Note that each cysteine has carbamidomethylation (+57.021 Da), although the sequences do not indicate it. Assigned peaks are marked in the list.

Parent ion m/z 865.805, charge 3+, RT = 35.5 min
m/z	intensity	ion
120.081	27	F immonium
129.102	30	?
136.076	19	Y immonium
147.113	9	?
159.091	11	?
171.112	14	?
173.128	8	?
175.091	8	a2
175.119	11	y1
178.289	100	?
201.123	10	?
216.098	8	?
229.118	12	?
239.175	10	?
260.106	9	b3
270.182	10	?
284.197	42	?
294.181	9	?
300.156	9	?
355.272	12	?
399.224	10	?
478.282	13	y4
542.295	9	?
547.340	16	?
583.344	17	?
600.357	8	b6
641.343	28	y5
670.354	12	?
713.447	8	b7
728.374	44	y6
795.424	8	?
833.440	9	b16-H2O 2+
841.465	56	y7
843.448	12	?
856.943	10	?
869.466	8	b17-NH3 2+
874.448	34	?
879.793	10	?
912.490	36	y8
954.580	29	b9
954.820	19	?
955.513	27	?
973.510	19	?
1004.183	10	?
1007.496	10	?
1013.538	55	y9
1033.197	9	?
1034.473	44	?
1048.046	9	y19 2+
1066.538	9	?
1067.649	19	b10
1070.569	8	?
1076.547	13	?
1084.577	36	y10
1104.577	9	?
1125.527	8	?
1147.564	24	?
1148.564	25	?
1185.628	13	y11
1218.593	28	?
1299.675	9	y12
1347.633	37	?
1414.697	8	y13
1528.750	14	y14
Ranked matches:
  MAGLKVLQLINDNTATALSYGVFR (confidence 99%)
PTMs: none; Monoisotopic mass: 2594.3890 Da; Share of listed intensity explained: 39%; Cleavages seen: 17 of 23; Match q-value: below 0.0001; Protein match: Hypoxia up-regulated protein 1 (Hyou1, Q9JKR6); Neutral mass: 2594.393 Da
Apparently also in the isolation window: IGLVEALCGFQFTFK, charge 2, m/z 865.45; its peaks: 147.113 is y1, 171.112 is b2, 284.197 is b3, 294.181 is y2, 542.295 is y4, 583.344 is b6, 670.354 is y5, 874.448 is y7, 1034.473 is y8, 1147.564 is y9, 1218.593 is y10, 1347.633 is y11

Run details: Sample organism: Mus musculus. Adult mouse testis lysate in nondenaturing buffer; IP with anti-SMG6, anti-SMG7 or rabbit IgG on Dynabeads Protein G; washed; nanoLC (C18, 30 min gradient) Orbitrap MS with HCD data-dependent acquisition. Sample conditions: material: chromatoid body from testis; genotype: control (Smg6 floxed, Ngn3-Cre negative); extract: DDX4 immunoprecipitation (chromatoid body isolation). Protease for the digest: trypsin. These are HCD spectra acquired on LTQ Orbitrap Elite.